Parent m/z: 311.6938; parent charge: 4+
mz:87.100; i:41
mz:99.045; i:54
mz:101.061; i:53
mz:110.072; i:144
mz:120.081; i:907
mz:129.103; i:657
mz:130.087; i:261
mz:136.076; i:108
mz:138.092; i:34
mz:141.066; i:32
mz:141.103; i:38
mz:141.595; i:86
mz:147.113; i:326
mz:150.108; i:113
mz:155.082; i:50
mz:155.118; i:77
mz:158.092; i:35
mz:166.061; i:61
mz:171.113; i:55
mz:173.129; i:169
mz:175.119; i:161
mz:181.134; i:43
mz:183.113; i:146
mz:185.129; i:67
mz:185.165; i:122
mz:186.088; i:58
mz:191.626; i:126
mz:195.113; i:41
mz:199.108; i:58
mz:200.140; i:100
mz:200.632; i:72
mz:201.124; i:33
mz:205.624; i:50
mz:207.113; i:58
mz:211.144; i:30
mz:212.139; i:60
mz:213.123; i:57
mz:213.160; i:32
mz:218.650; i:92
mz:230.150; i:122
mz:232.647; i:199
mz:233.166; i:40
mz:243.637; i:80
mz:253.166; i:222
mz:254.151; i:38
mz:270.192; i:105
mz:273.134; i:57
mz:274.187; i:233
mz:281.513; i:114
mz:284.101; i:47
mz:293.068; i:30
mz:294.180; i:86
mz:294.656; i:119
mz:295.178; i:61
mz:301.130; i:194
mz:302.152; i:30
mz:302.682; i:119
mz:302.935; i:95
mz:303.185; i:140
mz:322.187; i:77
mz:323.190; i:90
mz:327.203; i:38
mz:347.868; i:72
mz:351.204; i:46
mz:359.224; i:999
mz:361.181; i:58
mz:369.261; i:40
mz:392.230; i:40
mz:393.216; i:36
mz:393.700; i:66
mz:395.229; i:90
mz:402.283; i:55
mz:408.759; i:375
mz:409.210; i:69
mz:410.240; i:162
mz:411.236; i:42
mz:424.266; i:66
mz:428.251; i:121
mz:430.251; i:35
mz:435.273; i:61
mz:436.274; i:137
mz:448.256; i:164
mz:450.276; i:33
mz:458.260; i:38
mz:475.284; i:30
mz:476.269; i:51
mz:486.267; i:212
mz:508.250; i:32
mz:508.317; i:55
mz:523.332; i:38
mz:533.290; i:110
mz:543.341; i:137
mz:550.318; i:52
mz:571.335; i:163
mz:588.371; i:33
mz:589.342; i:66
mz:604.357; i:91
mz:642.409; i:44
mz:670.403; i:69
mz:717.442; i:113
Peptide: KTPTVIRPGFK
Match probability: 99%
Not ruled out: n/a
Molecular formula: C58H98N16O14
Calculated mass: 1242.7448 Da
Mass error: +1.0 ppm
Bond coverage: 9 of 10
Species: Saccharomyces cerevisiae
Precursor neutral mass: 1242.746 Da
Order not shown by the fragments: K1-T2
Annotated peaks: 147.11 y1 | 294.18 y2 | 351.20 y3 | 448.26 y4 | 604.36 y5 | 302.68 y5^2 | 717.44 y6 | 359.22 y6^2 | 408.76 y7^2 | 230.15 b2 | 327.20 b3 | 428.25 b4 | 129.10 y1-18 | 130.09 y1-17 | 450.28 y8-18^2 | 212.14 b2-18 | 213.12 b2-17 | 410.24 b4-18 | 205.62 b4-18^2 | 302.15 internal PGF | 369.26 internal VIR | 424.27 internal IRPG | 120.08 immonium F

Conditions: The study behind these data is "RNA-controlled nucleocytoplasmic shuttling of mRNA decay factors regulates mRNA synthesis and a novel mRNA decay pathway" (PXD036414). The biological material was derived from Saccharomyces cerevisiae. Sample details: treatment: anti-FLAG pull-down (bait Xrn1-FLAG); extract: SDS-PAGE in-gel tryptic digest. The digest was prepared with trypsin. The fragmentation method was HCD, and the measurements were made on Q Exactive.